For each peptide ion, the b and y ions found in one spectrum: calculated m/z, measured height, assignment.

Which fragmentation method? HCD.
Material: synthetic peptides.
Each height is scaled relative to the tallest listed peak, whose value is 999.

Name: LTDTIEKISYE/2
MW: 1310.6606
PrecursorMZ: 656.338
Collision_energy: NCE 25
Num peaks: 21
148.060 300 y1
215.139 599 b2
311.124 430 y2
330.166 160 b3
398.156 110 y3
431.214 300 b4
511.240 50 y4
544.298 160 b5
549.272 30 y9^2
599.796 60 y10^2
639.335 220 y5
673.340 80 b6
768.377 869 y6
801.435 100 b7
881.461 400 y7
914.519 320 b8
982.509 340 y8
1001.551 400 b9
1097.536 999 y9
1164.615 140 b10
1198.584 270 y10

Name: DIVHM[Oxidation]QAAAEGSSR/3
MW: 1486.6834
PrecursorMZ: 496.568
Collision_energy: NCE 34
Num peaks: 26
175.095 10 y3^2
175.119 210 y1
229.118 200 b2
262.151 60 y2
303.646 30 y6^2
349.183 90 y3
370.673 180 b6^2
374.683 20 y8^2
406.204 999 y4
441.711 40 b8^2
465.246 90 b4
512.230 100 y10^2
535.247 490 y5
570.261 20 b11^2
580.759 60 y11^2
606.284 569 y6
612.281 60 b5
630.294 70 y12^2
677.321 310 y7
740.340 170 b6
748.358 50 y8
811.377 130 b7
876.417 20 y9
882.414 70 b8
953.451 20 b9
1023.452 30 y10

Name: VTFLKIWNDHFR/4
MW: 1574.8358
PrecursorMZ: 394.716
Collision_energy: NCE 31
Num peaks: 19
175.119 160 y1
201.123 90 b2
230.127 130 y3^2
287.640 40 y4^2
322.187 250 y2
344.662 50 y5^2
372.530 30 y8^3
410.224 20 y9^3
437.701 230 y6^2
459.246 659 y3
492.930 30 y11^3
494.243 230 y7^2
558.291 430 y8^2
574.273 230 y4
614.833 230 y9^2
688.316 509 y5
874.395 999 y6
987.480 559 y7
1115.574 40 y8

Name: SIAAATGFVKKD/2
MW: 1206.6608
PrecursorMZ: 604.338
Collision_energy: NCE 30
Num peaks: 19
134.045 110 y1
201.123 899 b2
262.140 240 y2
272.160 589 b3
343.198 200 b4
390.235 300 y3
397.724 50 y7^2
414.235 90 b5
433.243 100 y8^2
468.761 150 y9^2
489.303 80 y4
504.280 819 y10^2
560.822 100 y11^2
636.372 60 y5
693.393 280 y6
794.441 500 y7
865.478 529 y8
936.515 549 y9
1007.552 999 y10

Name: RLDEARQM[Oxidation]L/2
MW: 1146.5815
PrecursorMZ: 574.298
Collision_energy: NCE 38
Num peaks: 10
132.102 182 y1
270.192 91 b2
371.204 545 b6^2
385.219 999 b3
435.233 272 b7^2
508.751 182 b8^2
514.262 636 b4
585.299 454 b5
741.400 182 b6
763.377 182 y6

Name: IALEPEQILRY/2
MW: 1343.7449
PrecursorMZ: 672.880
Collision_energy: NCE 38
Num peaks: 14
182.081 10 y1
185.128 939 b2
298.213 200 b3
338.182 100 y2
427.255 30 b4
451.266 110 y3
459.756 170 y7^2
564.350 90 y4
692.409 210 y5
821.452 110 y6
918.504 999 y7
1047.547 150 y8
1160.631 130 y9
1231.668 80 y10

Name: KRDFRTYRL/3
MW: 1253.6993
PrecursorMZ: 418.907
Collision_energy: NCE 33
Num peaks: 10
132.102 37 y1
285.203 49 b2
352.204 25 b5^2
400.230 629 b3
428.245 999 y6^2
451.266 49 y3
484.259 25 b7^2
485.759 37 y7^2
547.299 12 b4
552.314 111 y4

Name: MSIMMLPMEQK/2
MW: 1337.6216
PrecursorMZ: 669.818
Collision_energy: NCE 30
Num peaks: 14
147.113 30 y1
219.080 180 b2
275.171 80 y2
332.164 250 b3
404.214 60 y3
463.204 90 b4
535.254 40 y4
594.245 20 b5
632.307 999 y5
745.391 370 y6
876.432 440 y7
1007.472 460 y8
1120.556 90 y9
1207.588 90 y10

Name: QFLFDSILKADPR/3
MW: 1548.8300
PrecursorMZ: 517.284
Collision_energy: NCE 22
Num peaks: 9
272.172 999 y2
276.134 40 b2
389.218 20 b3
450.269 30 y8^2
507.783 110 y9^2
581.317 200 y10^2
582.327 30 b10^2
637.859 90 y11^2
639.840 200 b11^2

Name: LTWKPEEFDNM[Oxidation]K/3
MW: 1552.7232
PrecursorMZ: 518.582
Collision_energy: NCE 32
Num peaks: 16
147.113 60 y1
215.139 250 b2
294.148 50 y2
335.647 20 y5^2
408.191 160 y3
513.216 160 y8^2
523.218 130 y4
577.263 330 y9^2
670.286 210 y5
720.827 170 y11^2
755.409 10 b6
799.329 80 y6
884.451 20 b7
928.372 40 y7
1025.424 999 y8
1153.519 60 y9

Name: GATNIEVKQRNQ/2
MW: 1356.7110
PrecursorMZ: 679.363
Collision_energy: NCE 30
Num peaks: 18
129.066 70 b2
230.114 120 b3
344.156 230 b4
417.220 190 y3
457.241 190 b5
507.788 210 y8^2
545.279 480 y4
564.810 250 y9^2
586.283 110 b6
606.328 50 b11^2
615.333 470 y10^2
650.852 70 y11^2
673.374 539 y5
685.352 60 b7
772.442 579 y6
901.485 999 y7
1014.569 290 y8
1128.612 90 y9

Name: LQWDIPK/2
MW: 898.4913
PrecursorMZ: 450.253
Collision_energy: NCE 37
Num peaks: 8
147.113 140 y1
242.150 110 b2
244.166 999 y2
357.250 90 y3
472.277 40 y4
543.256 20 b4
658.356 70 y5
786.414 10 y6

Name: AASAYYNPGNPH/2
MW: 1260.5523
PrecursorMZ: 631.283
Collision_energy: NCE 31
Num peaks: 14
143.081 120 b2
156.077 999 y1
230.114 180 b3
253.130 639 y2
301.151 80 b4
367.172 40 y3
424.194 60 y4
464.214 50 b5
521.247 749 y5
635.290 240 y6
798.353 260 y7
961.416 190 y8
1032.453 80 y9
1119.485 70 y10

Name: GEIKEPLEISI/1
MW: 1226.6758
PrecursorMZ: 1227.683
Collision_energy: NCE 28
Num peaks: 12
300.155 60 b3
428.250 120 b4
557.293 889 b5
654.346 80 b6
671.397 899 y6
767.430 240 b7
800.440 150 y7
896.472 569 b8
928.535 220 y8
1009.556 999 b9
1041.619 170 y9
1096.589 220 b10